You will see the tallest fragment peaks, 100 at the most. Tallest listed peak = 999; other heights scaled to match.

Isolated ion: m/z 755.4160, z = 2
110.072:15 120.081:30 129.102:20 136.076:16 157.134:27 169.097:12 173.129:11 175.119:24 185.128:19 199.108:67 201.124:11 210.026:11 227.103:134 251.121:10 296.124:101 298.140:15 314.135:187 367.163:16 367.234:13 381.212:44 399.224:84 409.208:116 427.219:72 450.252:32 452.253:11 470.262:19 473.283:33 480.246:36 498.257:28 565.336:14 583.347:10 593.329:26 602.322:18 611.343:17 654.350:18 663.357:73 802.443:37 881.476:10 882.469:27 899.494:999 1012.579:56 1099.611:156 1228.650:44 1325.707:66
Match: IAPESIPSLEALNR
Assignment confidence: 99%
PTMs: none
Chemical formula: C66H112N18O22
Monoisotopic mass: 1508.8199 Da
Cleavages seen: 9 of 13
Observed mass: 1508.817 Da
Order not shown by the fragments: I1-A2, S8-L9, A11-N13
Fragment ions: a2 (157.134), int. AP (169.097), int. SI-CO (173.129), y1 (175.119), b2 (185.128), int. PE-CO (199.108), int. SI (201.124), int. PE (227.103), int. PES-H2O (296.124), int. APE (298.140), int. PES (314.135), int. PESI (427.219), y8^2 (450.252), a5 (470.262), y4 (473.283), b5-H2O (480.246), b5 (498.257), a6 (583.347), b6-H2O (593.329), y5 (602.322), b6 (611.343), y12-H2O^2 (654.350), y12^2 (663.357), y7 (802.443), y8-NH3 (882.469), y8 (899.494), y9 (1012.579), y10 (1099.611), y11 (1228.650), y12 (1325.707)

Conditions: This one is from Homo sapiens. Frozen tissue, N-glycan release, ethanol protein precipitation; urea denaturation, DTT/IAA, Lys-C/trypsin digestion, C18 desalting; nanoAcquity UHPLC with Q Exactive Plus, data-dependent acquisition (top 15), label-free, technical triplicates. The sample: material: lung tissue; clinical group: adjacent non-malignant lung tissue; method: nanoLC-MS/MS, Q Exactive Plus, data-dependent, label-free. Precursors were fragmented using HCD.